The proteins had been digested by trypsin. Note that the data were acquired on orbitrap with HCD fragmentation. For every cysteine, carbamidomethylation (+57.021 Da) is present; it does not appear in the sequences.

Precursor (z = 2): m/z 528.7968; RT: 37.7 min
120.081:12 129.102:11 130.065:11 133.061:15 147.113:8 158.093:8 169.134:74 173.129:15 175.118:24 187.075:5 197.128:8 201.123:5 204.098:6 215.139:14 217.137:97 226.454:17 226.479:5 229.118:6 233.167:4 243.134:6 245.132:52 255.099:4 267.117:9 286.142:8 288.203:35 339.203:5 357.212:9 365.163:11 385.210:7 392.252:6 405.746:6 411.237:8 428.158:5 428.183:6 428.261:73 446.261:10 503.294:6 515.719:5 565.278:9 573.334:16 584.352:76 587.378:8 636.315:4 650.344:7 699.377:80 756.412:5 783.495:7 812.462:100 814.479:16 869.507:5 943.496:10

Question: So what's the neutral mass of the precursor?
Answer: 1055.579 Da [(m/z − 1.00728) × 2].

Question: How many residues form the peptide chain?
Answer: Residues: 10.

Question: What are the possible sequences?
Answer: {"LMIDGVPVGR": "99%"}

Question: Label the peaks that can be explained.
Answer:
mz,ion
175.118,y1
428.261,y4
584.352,y6
699.377,y7
812.462,y8
943.496,y9
245.132,b2
158.093,y1-NH3
411.237,y4-NH3
217.137,a2
169.134,int. VP-CO
197.128,int. VP
201.123,int. ID-CO
229.118,int. ID
286.142,int. IDG
385.210,int. IDGV

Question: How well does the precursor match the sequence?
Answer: The mass error is -0.7 ppm, as the calculated m/z is 528.7972.

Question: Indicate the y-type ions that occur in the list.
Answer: y1, y4, y6, y7, y8 and y9.